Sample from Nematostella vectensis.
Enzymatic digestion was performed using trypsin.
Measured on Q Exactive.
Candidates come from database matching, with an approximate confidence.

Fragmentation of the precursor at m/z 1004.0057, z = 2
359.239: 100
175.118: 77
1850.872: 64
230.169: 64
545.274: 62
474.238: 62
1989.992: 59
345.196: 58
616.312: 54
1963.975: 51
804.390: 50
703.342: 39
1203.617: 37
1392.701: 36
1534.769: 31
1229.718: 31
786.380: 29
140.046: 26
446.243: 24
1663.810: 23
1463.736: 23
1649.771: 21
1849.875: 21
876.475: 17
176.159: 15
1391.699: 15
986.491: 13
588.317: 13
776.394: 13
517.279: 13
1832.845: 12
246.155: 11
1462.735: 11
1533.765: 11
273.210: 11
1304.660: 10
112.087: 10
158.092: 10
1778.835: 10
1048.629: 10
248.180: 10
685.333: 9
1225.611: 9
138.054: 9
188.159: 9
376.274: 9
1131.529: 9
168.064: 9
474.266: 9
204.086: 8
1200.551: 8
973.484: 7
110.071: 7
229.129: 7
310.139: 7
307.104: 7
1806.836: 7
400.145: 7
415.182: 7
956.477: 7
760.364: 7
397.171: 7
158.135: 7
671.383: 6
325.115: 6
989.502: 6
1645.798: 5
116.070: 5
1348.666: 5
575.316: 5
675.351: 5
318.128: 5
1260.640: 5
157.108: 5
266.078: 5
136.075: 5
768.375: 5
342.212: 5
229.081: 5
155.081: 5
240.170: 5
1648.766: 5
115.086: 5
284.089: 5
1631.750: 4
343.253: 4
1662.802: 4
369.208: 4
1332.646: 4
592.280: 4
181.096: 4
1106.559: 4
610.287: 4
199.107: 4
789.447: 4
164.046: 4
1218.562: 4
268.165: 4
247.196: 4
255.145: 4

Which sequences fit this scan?
(tmt)-DEAASTPTESLTTDLAR [99%]

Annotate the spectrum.
175.118 y1, 246.155 y2, 359.239 y3, 474.266 y4, 575.316 y5, 789.447 y7, 876.475 y8, 1106.559 y10, 1203.617 y11, 1304.660 y12, 1391.699 y13, 1462.735 y14, 1662.802 y16, 345.196 b1, 474.238 b2, 545.274 b3, 616.312 b4, 703.342 b5, 804.390 b6, 1131.529 b9, 1218.562 b10, 1648.766 b14, 157.108 y1-18, 158.092 y1-17, 229.129 y2-17, 342.212 y3-17, 1645.798 y16-17, 685.333 b5-18, 786.380 b6-18, 1200.551 b10-18, 446.243 a2, 517.279 a3, 588.317 a4, 675.351 a5, 776.394 a6, 181.096 internal TP-18, 199.107 internal TP, 318.128 internal TES, 415.182 internal PTES, 112.087 imm R-17, 230.169 cleaved tag

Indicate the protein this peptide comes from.
Sestrin (NEMVEDRAFT_v1g188161, A7SCG7), residues 361 to 377.